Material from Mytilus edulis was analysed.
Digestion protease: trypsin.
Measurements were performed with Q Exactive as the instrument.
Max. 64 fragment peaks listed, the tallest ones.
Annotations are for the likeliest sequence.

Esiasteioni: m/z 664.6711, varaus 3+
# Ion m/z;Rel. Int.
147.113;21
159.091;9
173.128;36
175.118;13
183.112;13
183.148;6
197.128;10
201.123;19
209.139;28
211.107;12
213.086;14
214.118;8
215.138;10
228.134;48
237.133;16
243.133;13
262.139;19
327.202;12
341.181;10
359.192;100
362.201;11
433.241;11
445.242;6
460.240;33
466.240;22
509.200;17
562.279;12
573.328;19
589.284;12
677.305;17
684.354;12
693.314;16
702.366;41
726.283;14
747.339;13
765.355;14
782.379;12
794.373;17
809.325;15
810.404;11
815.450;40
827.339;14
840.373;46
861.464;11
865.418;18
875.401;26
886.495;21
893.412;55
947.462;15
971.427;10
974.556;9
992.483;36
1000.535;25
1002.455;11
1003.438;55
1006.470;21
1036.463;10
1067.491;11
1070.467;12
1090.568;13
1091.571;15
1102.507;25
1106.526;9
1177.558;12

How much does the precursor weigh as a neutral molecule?
The value is 1990.991 Da, the product of (m/z − 1.00728) and 3.

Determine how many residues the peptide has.
The peptide is 18 residues long.

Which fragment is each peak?
147.113 y1 +K, 262.139 y2 +D, 359.192 y3 +P, 460.240 y4 +T, 573.328 y5 +I, 702.366 y6 +E, 815.450 y7 +L, 886.495 y8 +A, 1000.535 y9 +N, 201.123 b2 +TV, 466.240 b4 +QH, 765.355 b7 +PDS, 893.412 b8 +Q, 992.483 b9 +V, 1106.526 b10 +N, 1177.558 b11 +A, 589.284 b11^2, 341.181 y3-H2O, 684.354 y6-H2O, 183.112 b2-H2O, 747.339 b7-H2O, 875.401 b8-H2O, 173.128 a2, 865.418 a8, 197.128 int(IT-H2O), 213.086 int(PD), 214.118 int(VN), 215.138 int(IT), 228.134 int(VQ), 243.133 int(LE)

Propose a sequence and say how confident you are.
1. TVQHPDSQVNALEITPDK | 0.99

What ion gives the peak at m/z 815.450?
The ion observed at m/z 815.450 is y7. It represents the last 7 residues (LEITPDK), charge 1+.